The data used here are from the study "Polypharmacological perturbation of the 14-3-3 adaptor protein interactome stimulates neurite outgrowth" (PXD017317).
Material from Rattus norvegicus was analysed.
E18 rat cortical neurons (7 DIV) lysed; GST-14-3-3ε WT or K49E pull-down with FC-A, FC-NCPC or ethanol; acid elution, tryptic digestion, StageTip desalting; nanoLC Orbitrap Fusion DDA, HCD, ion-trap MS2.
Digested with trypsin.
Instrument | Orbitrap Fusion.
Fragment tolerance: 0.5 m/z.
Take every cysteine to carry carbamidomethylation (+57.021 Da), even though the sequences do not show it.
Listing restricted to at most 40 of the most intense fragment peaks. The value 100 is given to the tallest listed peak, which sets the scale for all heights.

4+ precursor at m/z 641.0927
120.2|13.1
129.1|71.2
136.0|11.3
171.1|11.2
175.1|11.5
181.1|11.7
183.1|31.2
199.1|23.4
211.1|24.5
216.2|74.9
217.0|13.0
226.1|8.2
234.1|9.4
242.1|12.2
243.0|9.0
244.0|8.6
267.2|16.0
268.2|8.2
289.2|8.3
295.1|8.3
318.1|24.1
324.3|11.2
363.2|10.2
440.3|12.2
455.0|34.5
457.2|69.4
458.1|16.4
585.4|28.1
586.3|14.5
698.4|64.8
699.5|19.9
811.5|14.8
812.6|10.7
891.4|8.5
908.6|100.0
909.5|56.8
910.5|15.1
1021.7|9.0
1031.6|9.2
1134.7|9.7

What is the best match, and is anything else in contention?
{"TNFFGTQDVCKELLPIIKPQGR": "99%"}

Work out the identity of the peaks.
{"immonium F": 120.2, "y1": 175.1, "b2-NH3": 199.1, "b2": 216.2, "b3": 363.2, "y4-NH3": 440.3, "y8++": 455.0, "y4": 457.2, "y4 13C": 458.1, "y5": 585.4, "y5 13C": 586.3, "y6": 698.4, "y6 13C": 699.5, "y7": 811.5, "y8": 908.6, "y8 13C": 909.5, "y9": 1021.7, "y10": 1134.7}

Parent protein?
Carbonyl reductase [NADPH] 1 (Cbr1, P47727), residues 113 to 134; it is shared, with other genes numbering 1.

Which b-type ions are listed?
b2 and b3.

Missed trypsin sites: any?
The peptide has 1, after K11.